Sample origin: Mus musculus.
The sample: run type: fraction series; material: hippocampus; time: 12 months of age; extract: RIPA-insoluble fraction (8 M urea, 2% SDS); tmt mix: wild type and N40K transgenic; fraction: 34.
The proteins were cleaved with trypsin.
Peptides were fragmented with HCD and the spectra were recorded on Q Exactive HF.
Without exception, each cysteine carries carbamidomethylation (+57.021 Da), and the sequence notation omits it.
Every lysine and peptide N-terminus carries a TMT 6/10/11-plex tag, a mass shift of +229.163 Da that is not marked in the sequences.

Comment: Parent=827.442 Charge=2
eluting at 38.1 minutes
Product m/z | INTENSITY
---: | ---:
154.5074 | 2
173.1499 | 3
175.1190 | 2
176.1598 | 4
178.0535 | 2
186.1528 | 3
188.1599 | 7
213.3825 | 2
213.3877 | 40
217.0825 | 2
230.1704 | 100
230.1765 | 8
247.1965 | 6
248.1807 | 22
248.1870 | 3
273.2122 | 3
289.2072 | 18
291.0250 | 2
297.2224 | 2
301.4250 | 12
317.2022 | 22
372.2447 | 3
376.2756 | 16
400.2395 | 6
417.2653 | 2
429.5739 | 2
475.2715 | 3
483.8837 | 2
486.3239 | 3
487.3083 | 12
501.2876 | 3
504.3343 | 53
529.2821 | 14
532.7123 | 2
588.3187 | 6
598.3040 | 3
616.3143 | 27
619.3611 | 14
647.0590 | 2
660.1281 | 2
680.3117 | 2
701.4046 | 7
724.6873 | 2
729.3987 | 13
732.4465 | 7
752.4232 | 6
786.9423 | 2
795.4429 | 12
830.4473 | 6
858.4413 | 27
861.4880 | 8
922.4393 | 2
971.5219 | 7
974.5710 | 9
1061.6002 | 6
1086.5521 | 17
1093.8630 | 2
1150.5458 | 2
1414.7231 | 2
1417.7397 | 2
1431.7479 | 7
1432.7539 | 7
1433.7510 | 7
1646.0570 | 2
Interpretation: SM[Oxidation]ESIEIDQK (confidence 99%)
Modified residues: oxidation on M2
Theoretical neutral mass: 1652.8697 Da
Share of listed intensity explained: 66%
Bond coverage: 8 of 9
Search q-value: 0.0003
From protein: Dual specificity mitogen-activated protein kinase kinase 7 (Map2k7, Q8CE90)
Organism: Mus musculus
Residues whose order the peaks leave open: M2-E3
Fragment matches: whole tag (230.1704); a1 (289.2072); b1 (317.2022); y1 (376.2756); b2-CH4SO (400.2395); y2-H2O (486.3239); y2-NH3 (487.3083); y2 (504.3343); b3-CH4SO (529.2821); b4-CH4SO (616.3143); y3 (619.3611); b4 (680.3117); b5-CH4SO (729.3987); y4 (732.4465); p-CH4SO(2+) (795.4429); b6-CH4SO (858.4413); y5 (861.4880); b6 (922.4393); b7-CH4SO (971.5219); y6 (974.5710); y7 (1061.6002); b8-CH4SO (1086.5521); b8 (1150.5458)